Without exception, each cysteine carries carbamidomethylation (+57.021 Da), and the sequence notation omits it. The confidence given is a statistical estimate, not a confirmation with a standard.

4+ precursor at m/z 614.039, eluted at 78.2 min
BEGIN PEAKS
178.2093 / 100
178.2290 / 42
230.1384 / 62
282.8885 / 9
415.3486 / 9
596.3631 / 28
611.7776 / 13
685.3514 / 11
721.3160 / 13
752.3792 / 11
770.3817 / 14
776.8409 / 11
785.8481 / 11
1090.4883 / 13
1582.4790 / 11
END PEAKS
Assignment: EK[+114.0429]AVPMIEGYMFEEHEMIR, 0.90
Monoisotopic mass: 2452.1225 Da; Share of listed intensity explained: 24%; Protein: Protein unc-45 homolog A (UNC45A, Q9H3U1); Protein positions: 774-792; Species: Homo sapiens; Measured neutral mass: 2452.127 Da; Order not shown by the fragments: E1-M6, G9-M11, F12-E14, H15-R19
Fragment assignments: 685.3514 y5; 721.3160 y11(2+); 752.3792 b6-H2O; 770.3817 b6; 776.8409 y12-H2O(2+); 785.8481 y12(2+); 1090.4883 y8

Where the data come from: Sample species: Homo sapiens. The sample: strain: HEK293T; material: cells; genotype: mysterin RING finger and RZ finger mutant (H4014N/H4509A) overexpression; extract: K-ε-GG ubiquitin remnant peptide enrichment. Protease: trypsin. Recorded with HCD fragmentation (instrument: Orbitrap Fusion Lumos).